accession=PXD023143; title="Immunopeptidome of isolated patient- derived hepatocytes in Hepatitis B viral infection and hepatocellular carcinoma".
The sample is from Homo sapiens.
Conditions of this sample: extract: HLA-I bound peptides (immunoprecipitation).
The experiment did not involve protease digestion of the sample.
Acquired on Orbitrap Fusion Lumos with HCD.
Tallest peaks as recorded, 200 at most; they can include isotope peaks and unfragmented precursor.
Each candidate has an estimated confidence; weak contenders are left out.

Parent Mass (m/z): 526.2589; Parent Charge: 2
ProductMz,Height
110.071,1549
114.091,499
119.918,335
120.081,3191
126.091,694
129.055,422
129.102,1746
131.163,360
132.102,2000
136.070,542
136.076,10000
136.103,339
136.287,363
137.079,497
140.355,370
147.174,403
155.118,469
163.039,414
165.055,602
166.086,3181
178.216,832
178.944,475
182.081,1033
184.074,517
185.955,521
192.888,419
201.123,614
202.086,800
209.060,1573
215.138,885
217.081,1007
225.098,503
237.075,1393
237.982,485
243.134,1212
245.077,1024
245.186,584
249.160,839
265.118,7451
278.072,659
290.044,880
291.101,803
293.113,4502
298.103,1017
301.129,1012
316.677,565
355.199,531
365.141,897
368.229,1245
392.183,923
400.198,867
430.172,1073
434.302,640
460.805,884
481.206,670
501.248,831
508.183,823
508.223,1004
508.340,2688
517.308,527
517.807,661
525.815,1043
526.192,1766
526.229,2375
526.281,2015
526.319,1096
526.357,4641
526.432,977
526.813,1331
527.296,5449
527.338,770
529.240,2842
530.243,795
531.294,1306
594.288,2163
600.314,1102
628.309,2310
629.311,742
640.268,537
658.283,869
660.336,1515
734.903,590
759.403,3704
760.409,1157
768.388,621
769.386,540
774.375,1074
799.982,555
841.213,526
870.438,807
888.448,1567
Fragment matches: 132.102 is y1, 368.229 is y3, 531.294 is y4, 660.336 is y5, 759.403 is y6, 888.448 is y7, 293.113 is b2, 392.183 is b3, 114.091 is y1-H2O, 870.438 is y7-H2O, 265.118 is a2, 400.198 is int. YHV, 430.172 is int. EYH, 529.240 is int. VEYH, 110.071 is imm(H), 136.076 is imm(Y), 137.079 is imm(Y) iso1, 530.243 is int. VEYH iso1, 760.409 is y6 iso1
Top candidate: YEVEYHVL (99%)
Mods: none; Molecular formula: C50H70N10O15; Monoisotopic mass: 1050.5022 Da; Precursor mass error: +1.0 ppm; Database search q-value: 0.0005; Neutral mass: 1050.503 Da; Residues whose order the peaks leave open: H6-V7